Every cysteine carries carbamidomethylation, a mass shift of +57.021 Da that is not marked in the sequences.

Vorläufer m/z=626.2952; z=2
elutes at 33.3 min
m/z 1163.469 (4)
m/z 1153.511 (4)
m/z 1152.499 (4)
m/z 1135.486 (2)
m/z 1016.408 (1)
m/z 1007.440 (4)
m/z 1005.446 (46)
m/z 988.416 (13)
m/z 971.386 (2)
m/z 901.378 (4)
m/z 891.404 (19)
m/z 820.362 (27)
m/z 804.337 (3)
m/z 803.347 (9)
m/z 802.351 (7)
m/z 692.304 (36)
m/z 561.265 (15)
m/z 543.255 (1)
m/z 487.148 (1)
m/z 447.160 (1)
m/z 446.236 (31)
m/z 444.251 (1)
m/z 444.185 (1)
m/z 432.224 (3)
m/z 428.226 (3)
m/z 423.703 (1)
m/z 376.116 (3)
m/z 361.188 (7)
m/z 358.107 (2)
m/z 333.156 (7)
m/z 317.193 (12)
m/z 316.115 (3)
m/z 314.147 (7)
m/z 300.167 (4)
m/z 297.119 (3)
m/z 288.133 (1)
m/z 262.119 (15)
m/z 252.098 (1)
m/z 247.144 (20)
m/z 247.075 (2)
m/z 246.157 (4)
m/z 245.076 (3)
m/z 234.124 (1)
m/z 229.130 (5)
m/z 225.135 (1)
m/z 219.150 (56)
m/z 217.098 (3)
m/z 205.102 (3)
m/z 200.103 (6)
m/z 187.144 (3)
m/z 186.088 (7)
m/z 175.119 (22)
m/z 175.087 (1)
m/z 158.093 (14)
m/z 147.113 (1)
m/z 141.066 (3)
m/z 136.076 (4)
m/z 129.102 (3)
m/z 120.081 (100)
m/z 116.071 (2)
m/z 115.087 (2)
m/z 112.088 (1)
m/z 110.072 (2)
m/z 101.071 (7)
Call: VFNAQMDEAAR
Posterior probability: 0.99
Theoretical neutral mass: 1250.5714 Da
Bonds covered: 9 of 10
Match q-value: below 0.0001
Observed mass: 1250.576 Da
Residues whose order the peaks leave open: V1-F2
Assigned peaks: imm F (120.08) | a2+ (219.15) | y9+ (1005.45) | y6+ (692.30) | y4+ (446.24) | y7+ (820.36) | y1+ (175.12) | b2+ (247.14) | y8+ (891.40) | y5+ (561.27) | internal-FN (262.12) | y1-NH3+ (158.09) | b9-H2O+ (988.42) | y3+ (317.19) | internal-NA (186.09) | internal-FNA (333.16) | y7-H2O+ (802.35) | imm Q (101.07) | b3+ (361.19) | internal-NAQ (314.15) | internal-AQ (200.10) | y2+ (246.16) | y3-NH3+ (300.17) | internal-MDE (376.12) | b4+ (432.22) | internal-DEA (316.12) | y4-H2O+ (428.23) | internal-DE (245.08) | y10-NH3+ (1135.49) | internal-MD (247.08) | internal-MDE-H2O (358.11) | imm R-NH3 (112.09) | b5-NH3+ (543.26) | internal-FN-CO (234.12)

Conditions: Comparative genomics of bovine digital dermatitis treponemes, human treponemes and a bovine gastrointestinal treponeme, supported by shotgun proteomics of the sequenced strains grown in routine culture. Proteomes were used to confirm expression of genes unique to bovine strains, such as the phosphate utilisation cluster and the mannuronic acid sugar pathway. Digestion was done with trypsin. Acquisition was done on Q Exactive.